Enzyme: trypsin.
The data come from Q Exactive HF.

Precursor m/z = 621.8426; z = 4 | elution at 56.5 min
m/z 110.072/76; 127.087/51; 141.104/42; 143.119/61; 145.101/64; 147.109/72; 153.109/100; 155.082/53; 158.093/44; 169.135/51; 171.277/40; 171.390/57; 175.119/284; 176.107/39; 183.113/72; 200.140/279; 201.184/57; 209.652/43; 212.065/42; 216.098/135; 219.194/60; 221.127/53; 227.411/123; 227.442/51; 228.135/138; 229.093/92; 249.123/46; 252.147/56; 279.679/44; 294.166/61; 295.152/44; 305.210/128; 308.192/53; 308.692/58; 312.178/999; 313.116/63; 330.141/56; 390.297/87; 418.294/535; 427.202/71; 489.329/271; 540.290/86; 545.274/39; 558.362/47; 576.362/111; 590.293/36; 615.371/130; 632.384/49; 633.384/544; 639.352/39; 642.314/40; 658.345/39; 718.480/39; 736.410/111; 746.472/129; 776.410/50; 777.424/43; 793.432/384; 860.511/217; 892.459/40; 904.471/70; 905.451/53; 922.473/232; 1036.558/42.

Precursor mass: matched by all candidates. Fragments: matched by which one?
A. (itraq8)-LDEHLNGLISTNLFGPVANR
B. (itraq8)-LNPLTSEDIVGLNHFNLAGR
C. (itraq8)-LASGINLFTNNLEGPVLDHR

(itraq8)-LASGINLFTNNLEGPVLDHR (C). b and y ion matches: 2 for A, 2 for B and 14 for C.

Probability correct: 0.99
Fragment annotation: 175.119 -> y1; 312.178 -> y2; 427.202 -> y3; 540.290 -> y4; 639.352 -> y5; 736.410 -> y6; 793.432 -> y7; 922.473 -> y8; 418.294 -> b1; 489.329 -> b2; 576.362 -> b3; 633.384 -> b4; 746.472 -> b5; 860.511 -> b6; 158.093 -> y1-17; 294.166 -> y2-18; 295.152 -> y2-17; 776.410 -> y7-17; 904.471 -> y8-18; 905.451 -> y8-17; 558.362 -> b3-18; 615.371 -> b4-18; 390.297 -> a1; 127.087 -> int GP-28; 155.082 -> int GP; 200.140 -> int IN-28; 216.098 -> int TN; 221.127 -> int FT-28; 228.135 -> int IN; 229.093 -> int NN; 249.123 -> int FT; 330.141 -> int TNN; 110.072 -> Imm-H; 305.210 -> whole tag